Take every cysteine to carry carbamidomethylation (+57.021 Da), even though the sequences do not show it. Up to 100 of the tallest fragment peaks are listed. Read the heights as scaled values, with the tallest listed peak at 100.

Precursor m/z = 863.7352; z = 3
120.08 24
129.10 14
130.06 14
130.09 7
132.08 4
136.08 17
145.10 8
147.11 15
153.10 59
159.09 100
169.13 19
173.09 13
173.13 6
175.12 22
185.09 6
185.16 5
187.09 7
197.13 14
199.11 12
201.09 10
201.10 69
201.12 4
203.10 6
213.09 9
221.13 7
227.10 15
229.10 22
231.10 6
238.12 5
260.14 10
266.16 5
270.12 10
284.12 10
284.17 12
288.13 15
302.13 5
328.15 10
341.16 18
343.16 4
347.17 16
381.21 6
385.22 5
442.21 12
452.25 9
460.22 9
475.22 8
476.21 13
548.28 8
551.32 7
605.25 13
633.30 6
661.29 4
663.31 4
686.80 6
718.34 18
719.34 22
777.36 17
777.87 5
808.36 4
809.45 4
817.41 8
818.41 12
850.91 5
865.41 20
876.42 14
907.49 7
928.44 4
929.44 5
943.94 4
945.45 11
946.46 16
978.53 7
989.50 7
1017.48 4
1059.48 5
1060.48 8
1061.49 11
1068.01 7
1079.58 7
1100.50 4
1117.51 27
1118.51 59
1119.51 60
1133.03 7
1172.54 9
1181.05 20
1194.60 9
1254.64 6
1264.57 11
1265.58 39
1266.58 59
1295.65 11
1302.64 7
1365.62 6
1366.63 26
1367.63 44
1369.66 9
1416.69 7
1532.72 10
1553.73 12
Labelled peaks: y(1) +K at 147.11, y(2) +H at 284.17, y(3) +T at 385.22, y(4) +Y at 548.28, y(5) +D at 663.31, y(6) +N at 777.36, y(7) +V at 876.42, y(8) +I at 989.50, y(11) +GQQ at 1302.64, y(12) +N at 1416.69, y(13) +H at 1553.73, y(14)^2 +F at 850.91, y(15)^2 +W at 943.94, y(16)^2 +F at 1017.48, y(17)^2 +T at 1068.01, y(19)^2 +PE at 1181.05, b(2) +PM at 229.10, y(1)-H2O at 129.10, y(1)-NH3 at 130.09, y(2)-H2O at 266.16, y(19)-NH3^2 at 1172.54, a(2) at 201.10, int PET at 328.15, int PETF at 475.22, int PETFW at 661.29, int PETFWF at 808.36, immonium F at 120.08, immonium Y at 136.08, immonium W at 159.09
Proposed sequence: PMPETFWFHNGQQIVNDYTHK - 98%
Chemical formula: C119H165N31O33S | Mass error: -2.7 ppm | Matched intensity: 31% | From protein: Titin (Ttn, A2ASS6) | Location: 1490-1510 | Neutral mass: 2588.184 Da

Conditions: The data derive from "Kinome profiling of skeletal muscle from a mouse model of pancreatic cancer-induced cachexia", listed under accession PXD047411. Taxon: Mus musculus. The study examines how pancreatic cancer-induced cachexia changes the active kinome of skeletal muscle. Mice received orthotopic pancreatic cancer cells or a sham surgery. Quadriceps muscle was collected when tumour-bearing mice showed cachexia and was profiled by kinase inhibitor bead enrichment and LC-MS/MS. Proteolysis: trypsin. Instrument: Q Exactive HF (fragmentation by HCD).